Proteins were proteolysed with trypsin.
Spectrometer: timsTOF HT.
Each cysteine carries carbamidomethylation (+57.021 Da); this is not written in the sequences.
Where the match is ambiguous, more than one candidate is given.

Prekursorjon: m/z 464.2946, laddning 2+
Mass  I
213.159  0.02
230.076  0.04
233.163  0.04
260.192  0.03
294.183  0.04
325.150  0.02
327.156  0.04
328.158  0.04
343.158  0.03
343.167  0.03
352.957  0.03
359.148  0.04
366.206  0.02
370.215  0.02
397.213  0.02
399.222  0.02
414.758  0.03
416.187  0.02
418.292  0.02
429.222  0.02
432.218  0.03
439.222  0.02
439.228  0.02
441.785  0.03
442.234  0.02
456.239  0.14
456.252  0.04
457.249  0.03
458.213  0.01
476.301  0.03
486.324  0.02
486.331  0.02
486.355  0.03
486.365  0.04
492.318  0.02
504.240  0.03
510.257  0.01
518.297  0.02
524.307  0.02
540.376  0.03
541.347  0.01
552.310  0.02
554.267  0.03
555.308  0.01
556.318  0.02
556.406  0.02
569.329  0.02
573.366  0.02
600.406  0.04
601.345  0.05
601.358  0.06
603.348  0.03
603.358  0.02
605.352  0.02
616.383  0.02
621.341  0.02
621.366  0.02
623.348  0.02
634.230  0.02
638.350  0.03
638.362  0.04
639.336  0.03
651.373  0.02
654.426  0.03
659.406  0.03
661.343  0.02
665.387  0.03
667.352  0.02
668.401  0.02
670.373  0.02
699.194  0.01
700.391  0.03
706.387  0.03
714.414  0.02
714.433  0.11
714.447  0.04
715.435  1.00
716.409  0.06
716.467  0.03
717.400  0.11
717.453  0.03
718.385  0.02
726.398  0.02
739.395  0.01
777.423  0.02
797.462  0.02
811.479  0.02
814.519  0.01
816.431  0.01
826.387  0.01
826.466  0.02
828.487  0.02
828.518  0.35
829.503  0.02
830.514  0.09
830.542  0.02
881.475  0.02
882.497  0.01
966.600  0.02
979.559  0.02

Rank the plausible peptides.
VLDNLLLK - 98%

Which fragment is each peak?
y6	715.435
y7	828.518
y4	486.365
y5	600.406
int. LDN	343.158
y2	260.192
y7 2+	414.758
b6	668.401
b6-NH3	651.373
b2	213.159
y7-NH3	811.479
b4	442.234
b5	555.308

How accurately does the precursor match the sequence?
The deviation from the calculated m/z of 464.2973 is -5.8 ppm.

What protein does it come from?
Roadblock/LAMTOR2 domain-containing protein (NEF87_001349, A0ABY6HR60), residues 120 to 127.

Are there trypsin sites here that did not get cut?
No missed cleavages.